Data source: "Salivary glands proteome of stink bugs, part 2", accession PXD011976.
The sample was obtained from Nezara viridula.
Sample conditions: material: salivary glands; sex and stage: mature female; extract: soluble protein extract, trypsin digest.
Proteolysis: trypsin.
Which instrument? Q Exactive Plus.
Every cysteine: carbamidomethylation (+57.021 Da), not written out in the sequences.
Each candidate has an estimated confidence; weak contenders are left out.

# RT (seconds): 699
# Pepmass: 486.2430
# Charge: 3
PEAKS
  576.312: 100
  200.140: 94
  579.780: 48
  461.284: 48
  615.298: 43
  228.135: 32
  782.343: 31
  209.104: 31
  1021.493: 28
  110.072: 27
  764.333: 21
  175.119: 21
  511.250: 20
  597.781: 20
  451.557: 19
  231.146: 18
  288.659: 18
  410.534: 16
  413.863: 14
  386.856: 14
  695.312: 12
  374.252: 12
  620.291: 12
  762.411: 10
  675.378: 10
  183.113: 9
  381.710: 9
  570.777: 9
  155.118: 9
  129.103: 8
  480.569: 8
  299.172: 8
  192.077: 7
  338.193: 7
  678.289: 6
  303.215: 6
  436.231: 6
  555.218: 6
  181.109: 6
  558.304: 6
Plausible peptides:
- NIAHGSDSVDSAKR - 0.99
Molecular formula: C58H97N21O23
Calculated monoisotopic mass: 1455.7066 Da
Precursor mass error: +0.4 ppm
Cleavages seen: 10 of 13
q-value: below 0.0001
Species: Nezara viridula
Residues the ladder does not order: N1-I2, G5-D7
Fragment ions: y5 576.312 | a2 200.140 | y11++ 579.780 | y4 461.284 | y12++ 615.298 | b2 228.135 | b8 782.343 | AH internal 209.104 | y10 1021.493 | immonium H 110.072 | b8-H2O 764.333 | y1 175.119 | y10++ 511.250 | y4++ 231.146 | y5++ 288.659 | y12+++ 410.534 | y11+++ 386.856 | b7 695.312 | y3 374.252 | y7 762.411 | y6 675.378 | y7++ 381.710 | y11-H2O++ 570.777 | precursor-NH3+++ 480.569 | b3 299.172 | y6++ 338.193 | b7-NH3 678.289 | y2 303.215 | b4 436.231 | AH-CO internal 181.109 | y5-H2O 558.304